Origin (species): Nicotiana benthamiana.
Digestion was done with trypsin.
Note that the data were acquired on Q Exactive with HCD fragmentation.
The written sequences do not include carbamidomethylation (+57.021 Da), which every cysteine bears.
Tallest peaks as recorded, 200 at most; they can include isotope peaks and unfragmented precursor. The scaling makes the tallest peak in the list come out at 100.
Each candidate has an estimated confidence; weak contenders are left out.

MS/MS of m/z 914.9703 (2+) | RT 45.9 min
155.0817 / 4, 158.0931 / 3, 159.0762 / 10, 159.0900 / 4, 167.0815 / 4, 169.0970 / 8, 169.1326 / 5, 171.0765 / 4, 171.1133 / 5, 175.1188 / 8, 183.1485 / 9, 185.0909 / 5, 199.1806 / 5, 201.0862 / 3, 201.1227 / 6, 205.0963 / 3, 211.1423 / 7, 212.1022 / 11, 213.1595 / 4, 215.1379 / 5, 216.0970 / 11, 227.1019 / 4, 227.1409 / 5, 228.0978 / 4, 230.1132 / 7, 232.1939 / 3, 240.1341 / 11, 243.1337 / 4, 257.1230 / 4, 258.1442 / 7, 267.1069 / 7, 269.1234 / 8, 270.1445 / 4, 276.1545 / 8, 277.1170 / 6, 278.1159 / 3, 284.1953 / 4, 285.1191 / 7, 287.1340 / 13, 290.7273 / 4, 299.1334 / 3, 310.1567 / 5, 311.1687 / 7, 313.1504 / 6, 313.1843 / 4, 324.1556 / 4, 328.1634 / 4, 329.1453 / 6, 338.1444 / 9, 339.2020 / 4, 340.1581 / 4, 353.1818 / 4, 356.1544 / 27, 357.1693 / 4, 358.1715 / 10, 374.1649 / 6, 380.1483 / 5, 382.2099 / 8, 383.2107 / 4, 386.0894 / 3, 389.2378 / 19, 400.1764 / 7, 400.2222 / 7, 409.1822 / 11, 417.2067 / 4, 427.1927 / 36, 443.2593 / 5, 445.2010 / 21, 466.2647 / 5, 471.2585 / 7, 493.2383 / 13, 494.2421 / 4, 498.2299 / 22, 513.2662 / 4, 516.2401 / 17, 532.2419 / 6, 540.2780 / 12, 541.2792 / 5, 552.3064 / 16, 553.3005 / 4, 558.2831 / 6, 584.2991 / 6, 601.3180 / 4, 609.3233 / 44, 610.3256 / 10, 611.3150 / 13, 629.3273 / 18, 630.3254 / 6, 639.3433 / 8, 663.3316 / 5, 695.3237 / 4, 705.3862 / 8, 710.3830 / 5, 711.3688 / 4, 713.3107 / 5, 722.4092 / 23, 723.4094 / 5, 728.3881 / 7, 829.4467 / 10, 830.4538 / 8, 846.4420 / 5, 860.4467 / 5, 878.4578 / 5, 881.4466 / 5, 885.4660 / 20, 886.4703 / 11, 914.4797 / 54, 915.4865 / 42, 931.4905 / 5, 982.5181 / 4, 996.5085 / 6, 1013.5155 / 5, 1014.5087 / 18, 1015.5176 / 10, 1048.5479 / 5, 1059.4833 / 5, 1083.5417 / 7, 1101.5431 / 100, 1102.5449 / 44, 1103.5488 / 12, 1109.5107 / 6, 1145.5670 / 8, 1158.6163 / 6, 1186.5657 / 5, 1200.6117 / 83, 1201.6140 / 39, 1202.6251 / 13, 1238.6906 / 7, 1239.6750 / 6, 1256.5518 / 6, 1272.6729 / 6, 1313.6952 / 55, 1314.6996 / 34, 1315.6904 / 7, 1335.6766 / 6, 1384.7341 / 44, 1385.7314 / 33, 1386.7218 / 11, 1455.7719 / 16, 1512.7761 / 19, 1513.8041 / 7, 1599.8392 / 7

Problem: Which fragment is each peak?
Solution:
y(2)	276.1545
y(3)	389.2378
y(4)	552.3064
y(5)	609.3233
y(6)	722.4092
y(7)	885.4660
y(8)	1014.5087
y(9)	1101.5431
y(10)	1200.6117
y(11)	1313.6952
y(12)	1384.7341
y(13)	1455.7719
y(14)	1512.7761
y(15)	1599.8392
b(2)	159.0762
b(3)	230.1132
b(5)	374.1649
b(6)	445.2010
b(7)	516.2401
b(8)	629.3273
b(9)	728.3881
y(2)-H2O	258.1442
y(6)-NH3	705.3862
y(8)-H2O	996.5085
y(9)-H2O	1083.5417
b(3)-H2O	212.1022
b(4)-H2O	299.1334
b(5)-H2O	356.1544
b(6)-H2O	427.1927
b(7)-H2O	498.2299
b(8)-H2O	611.3150
b(9)-H2O	710.3830
a(6)	417.2067
IG internal	171.1133
LV internal	213.1595
LE-CO internal	215.1379
ASG internal	216.0970
LE internal	243.1337
ALV internal	284.1953
ASGA internal	287.1340
GAAL internal	313.1843
y(5) 13C	610.3256
b(8) 13C	630.3254
y(6) 13C	723.4094
y(7) 13C	886.4703
y(8) 13C	1015.5176
y(9) 13C	1102.5449
y(9) 13C2	1103.5488
y(10) 13C	1201.6140
y(10) 13C2	1202.6251
y(11) 13C	1314.6996
y(12) 13C	1385.7314

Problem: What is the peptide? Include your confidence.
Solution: ASASGAALVSEYIGYLEK
ID confidence: 99%

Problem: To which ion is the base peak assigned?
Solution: m/z 1101.5431 corresponds to y(9), i.e. the last 9 residues (SEYIGYLEK), charge 1+.

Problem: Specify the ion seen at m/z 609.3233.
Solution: The peak at m/z 609.3233 comes from y(5), that is, the last 5 residues (GYLEK), charge 1+.